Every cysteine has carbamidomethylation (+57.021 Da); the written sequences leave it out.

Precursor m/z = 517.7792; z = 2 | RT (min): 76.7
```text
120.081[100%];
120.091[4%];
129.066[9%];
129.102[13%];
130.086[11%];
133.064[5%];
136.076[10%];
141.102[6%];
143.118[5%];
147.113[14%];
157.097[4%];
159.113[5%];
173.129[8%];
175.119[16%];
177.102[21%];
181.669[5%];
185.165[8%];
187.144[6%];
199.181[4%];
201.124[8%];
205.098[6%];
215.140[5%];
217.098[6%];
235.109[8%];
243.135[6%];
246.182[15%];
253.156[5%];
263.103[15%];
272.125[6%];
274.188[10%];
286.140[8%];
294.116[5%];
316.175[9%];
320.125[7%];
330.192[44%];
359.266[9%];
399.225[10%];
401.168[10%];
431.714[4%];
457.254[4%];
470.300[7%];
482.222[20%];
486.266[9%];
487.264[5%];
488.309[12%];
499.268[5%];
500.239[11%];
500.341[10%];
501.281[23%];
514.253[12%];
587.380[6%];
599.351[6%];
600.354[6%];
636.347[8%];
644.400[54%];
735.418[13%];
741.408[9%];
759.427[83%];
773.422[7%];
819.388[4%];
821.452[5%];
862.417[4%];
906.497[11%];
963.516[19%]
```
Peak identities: 120.081 immonium F; 129.066 b2; 129.102 y1-H2O; 130.086 y1-NH3; 147.113 y1; 157.097 internal GV; 177.102 internal GF-CO; 205.098 internal GF; 215.140 internal EL-CO; 235.109 internal FD-CO; 243.135 internal EL; 246.182 y2; 263.103 internal FD; 272.125 internal DGV; 286.140 internal GVE; 320.125 internal GFD; 359.266 y3; 399.225 internal GVEL; 401.168 internal DGVE; 470.300 y4-H2O; 488.309 y4; 587.380 y5; 644.400 y6; 741.408 y7-H2O; 759.427 y7; 906.497 y8; 963.516 y9
Proposed peptides: {"AGFDGVELVK": "99%"}
Modifications: none; Chemical formula: C47H75N11O15; Backbone bonds with an ion: 9 of 9; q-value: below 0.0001; From protein: Uncharacterized protein Rv0647c (Rv0647c, P9WQI1); Location: 299-308; Protein's organism: Mycobacterium tuberculosis; Precursor neutral mass: 1033.544 Da; Stretches of unproven order: none

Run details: The biological source of the sample is Mycobacterium tuberculosis H37Rv. Digest: trypsin. Measured on Orbitrap Eclipse.